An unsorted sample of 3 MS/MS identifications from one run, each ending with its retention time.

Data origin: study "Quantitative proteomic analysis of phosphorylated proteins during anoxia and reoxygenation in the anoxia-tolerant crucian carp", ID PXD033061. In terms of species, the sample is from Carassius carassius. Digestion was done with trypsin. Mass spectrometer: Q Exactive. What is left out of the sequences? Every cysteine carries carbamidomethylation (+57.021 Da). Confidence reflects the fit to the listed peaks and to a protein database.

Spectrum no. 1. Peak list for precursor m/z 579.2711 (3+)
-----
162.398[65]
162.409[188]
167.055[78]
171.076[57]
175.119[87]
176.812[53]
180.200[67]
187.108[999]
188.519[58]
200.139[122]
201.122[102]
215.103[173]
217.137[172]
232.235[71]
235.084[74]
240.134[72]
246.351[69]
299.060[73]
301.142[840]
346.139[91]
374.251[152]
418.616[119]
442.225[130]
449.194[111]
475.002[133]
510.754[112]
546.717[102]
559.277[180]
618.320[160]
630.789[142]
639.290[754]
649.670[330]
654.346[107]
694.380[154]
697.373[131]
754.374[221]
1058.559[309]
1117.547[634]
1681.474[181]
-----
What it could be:
  DVMICPDSSLEDARK [near certain]
Matched peaks:
ion	m/z
a2	187.108
y11 2+	639.290
y10	1117.547
y10 2+	559.277
b2	215.103
y5	618.320
y3	374.251
y9 2+	510.754
int SL	201.122
b3	346.139
RT: 60.5 min

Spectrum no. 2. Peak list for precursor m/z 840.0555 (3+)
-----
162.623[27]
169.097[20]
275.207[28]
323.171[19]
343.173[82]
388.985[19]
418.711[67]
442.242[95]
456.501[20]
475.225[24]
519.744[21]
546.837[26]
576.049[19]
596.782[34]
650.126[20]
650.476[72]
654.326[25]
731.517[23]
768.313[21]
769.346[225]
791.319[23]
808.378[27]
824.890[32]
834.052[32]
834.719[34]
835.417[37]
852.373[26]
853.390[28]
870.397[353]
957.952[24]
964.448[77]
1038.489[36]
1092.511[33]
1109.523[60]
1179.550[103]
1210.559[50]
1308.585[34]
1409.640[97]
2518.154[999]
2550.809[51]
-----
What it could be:
  RADVPDDTPAATESQETDQTDKK [near certain]
Matched peaks:
ion	m/z
precursor	2518.154
b8	870.397
b7	769.346
y10	1179.550
y12	1409.640
b4	442.242
b3	343.173
y8	964.448
b11	1109.523
b12	1210.559
y7	835.417
b10	1038.489
b12-H2O 2+	596.782
y11	1308.585
y9	1092.511
precursor-H2O 3+	834.052
y15 2+	824.890
y2	275.207
b8-H2O	852.373
b6	654.326
b9-H2O 2+	475.225
b10 2+	519.744
int PA	169.097
RT: 19.0 min

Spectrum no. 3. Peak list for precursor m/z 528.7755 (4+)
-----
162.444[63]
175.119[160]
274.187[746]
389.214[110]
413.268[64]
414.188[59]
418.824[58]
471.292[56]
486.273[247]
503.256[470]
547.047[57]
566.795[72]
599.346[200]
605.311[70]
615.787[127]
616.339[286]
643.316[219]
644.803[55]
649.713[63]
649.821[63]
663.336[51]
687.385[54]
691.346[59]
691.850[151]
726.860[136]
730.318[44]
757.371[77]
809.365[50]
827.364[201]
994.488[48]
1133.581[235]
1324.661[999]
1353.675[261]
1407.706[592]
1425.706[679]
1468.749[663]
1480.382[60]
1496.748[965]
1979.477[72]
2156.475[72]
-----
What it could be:
  TRVELPQGRGDDTALNDVR [near certain]
Matched peaks:
ion	m/z
b12	1324.661
b14	1496.748
y2	274.187
b13	1425.706
a14	1468.749
b13-H2O	1407.706
y4	503.256
y5	616.339
b4	486.273
b5	599.346
y1	175.119
y3	389.214
y14 2+	757.371
y6	687.385
RT: 44.1 min